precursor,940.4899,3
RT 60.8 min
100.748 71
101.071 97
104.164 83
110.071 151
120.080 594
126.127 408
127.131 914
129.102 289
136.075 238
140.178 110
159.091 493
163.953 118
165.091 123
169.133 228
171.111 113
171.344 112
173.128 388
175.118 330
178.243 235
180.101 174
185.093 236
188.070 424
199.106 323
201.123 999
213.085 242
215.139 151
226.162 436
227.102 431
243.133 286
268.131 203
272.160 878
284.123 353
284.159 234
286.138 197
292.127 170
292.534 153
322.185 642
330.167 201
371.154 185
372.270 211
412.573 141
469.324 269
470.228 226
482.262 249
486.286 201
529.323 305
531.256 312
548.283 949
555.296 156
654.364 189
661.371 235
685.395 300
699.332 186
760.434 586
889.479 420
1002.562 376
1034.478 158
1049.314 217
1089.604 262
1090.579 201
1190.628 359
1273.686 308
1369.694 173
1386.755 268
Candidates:
- SLAFPTSPVSPDAVLM(ox)TSLEVLPEFR	probable, 90%
Mods: oxidation on M16; Error: +0.6 ppm; Explained intensity: 48%; Bonds covered: 12 of 25; From protein: GNAT family N-acetyltransferase (KCV87_20535, A0AA45L1V2); Observed mass: 2818.448 Da
Ions assigned:
201.12 b2
548.28 y4
272.16 b3
322.19 y2
120.08 immonium F
760.43 y6
889.48 y7
173.13 a2
1002.56 y8
1190.63 y10
284.12 int PDA
175.12 y1
531.26 y4-NH3
1386.76 y12-CH4SO
1089.60 y9
482.26 int PTSPV
661.37 y5
284.16 int SPV
330.17 int SLE
286.14 int PTS
371.15 int SPDA
1369.69 b14

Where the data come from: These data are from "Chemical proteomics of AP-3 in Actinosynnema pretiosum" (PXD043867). The biological material was derived from Actinosynnema pretiosum. The study asks which proteins of the ansamitocin P-3 (AP-3) producer Actinosynnema pretiosum bind its own product. Cell lysates were photo-crosslinked with an AP-3-derived diazirine-alkyne probe (QG-YNE) or a control probe lacking AP-3 (dead-YNE), enriched on streptavidin, and compared by TMT 2-plex in three assays with different UV exposure times. Conditions of this sample: strain: ATCC 31280; material: mycelium cell lysate; genotype: wild type; extract: photoaffinity probe pull-down, streptavidin enrichment; tmt mix: dead-YNE control probe (126) and QG-YNE AP-3 probe (127). Peptides were produced with trypsin as the protease. Fragmentation was carried out by HCD, with Orbitrap Fusion Lumos as the instrument.